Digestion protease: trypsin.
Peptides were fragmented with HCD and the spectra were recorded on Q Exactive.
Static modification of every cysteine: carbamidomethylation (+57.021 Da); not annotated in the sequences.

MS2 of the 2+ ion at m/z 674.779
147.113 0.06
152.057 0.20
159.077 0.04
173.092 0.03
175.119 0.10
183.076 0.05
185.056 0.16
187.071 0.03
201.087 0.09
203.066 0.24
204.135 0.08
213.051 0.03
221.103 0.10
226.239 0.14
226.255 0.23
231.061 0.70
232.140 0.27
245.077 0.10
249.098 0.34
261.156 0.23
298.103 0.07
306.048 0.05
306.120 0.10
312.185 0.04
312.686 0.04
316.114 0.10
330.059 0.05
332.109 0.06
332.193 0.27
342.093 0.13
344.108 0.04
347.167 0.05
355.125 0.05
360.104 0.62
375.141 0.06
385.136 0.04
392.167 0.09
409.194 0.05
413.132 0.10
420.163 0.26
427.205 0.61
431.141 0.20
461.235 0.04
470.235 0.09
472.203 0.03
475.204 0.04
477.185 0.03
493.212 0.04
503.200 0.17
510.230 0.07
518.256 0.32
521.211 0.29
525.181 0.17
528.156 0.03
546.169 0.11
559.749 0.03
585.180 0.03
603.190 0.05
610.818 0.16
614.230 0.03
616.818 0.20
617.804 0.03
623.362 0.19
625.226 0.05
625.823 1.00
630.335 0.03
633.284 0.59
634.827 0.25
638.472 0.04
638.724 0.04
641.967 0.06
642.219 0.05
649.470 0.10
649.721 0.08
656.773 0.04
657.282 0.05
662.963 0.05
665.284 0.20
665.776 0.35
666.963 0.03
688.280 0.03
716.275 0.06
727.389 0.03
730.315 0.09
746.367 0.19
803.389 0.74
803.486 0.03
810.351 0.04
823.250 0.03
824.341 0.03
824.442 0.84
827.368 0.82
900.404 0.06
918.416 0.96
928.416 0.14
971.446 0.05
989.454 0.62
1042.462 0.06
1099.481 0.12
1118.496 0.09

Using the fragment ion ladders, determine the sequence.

Precursor m/z = 674.779, charge = 2+, neutral mass = 1347.543 Da.

y series (read from the C-terminus; start 19.018, water plus a proton):
y1 147.113: +128.095 = K
y2 204.135: +57.022 = G
y3 261.156: +57.021 = G
y4 332.193: +71.037 = A
y5 461.235: +129.042 = E
y6 518.256: +57.021 = G
y7 633.284: +115.028 = D
y8 746.367: +113.083 = L/I
y9 803.389: +57.022 = G
y10 918.416: +115.027 = D
y11 989.454: +71.038 = A
y12 1118.496: +129.042 = E
Last y ion to MH+: 230.05 = a mass that would fit D + D

The b-ion series, read from the N-terminus, with a start of 1.007 (one proton):
b2 231.061: +230.054 = a mass that would fit D + D
b3 360.104: +129.043 = E
b4 431.141: +71.037 = A
b5 546.169: +115.028 = D
b6 603.190: +57.021 = G
b7 716.275: +113.085 = L/I

Combined: {230.054}EADGLDGEAGGK. These steps give only the mass of each gap. Read L as L or I.

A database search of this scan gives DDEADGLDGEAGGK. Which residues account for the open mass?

Gap 230.054 -> DD (230.054)
The peptide's calculated mass is 1347.543 Da.

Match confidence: confident, 99%
Assigned peaks: 147.113 [y1]; 159.077 [int(AD-CO)]; 173.092 [int(EA-CO)]; 183.076 [int(EA-H2O)]; 187.071 [int(AD)]; 201.087 [int(EA)]; 203.066 [a2]; 204.135 [y2]; 213.051 [b2-H2O]; 231.061 [b2]; 245.077 [int(DE)]; 261.156 [y3]; 298.103 [int(DEA-H2O)]; 316.114 [int(DEA)]; 332.109 [a3]; 332.193 [y4]; 342.093 [b3-H2O]; 360.104 [b3]; 413.132 [b4-H2O]; 431.141 [b4]; 461.235 [y5]; 518.256 [y6]; 528.156 [b5-H2O]; 546.169 [b5]; 559.749 [y12++]; 585.180 [b6-H2O]; 603.190 [b6]; 633.284 [y7]; 665.776 [parent-H2O++]; 688.280 [a7]; 716.275 [b7]; 746.367 [y8]; 803.389 [y9]; 900.404 [y10-H2O]; 918.416 [y10]; 971.446 [y11-H2O]; 989.454 [y11]; 1118.496 [y12]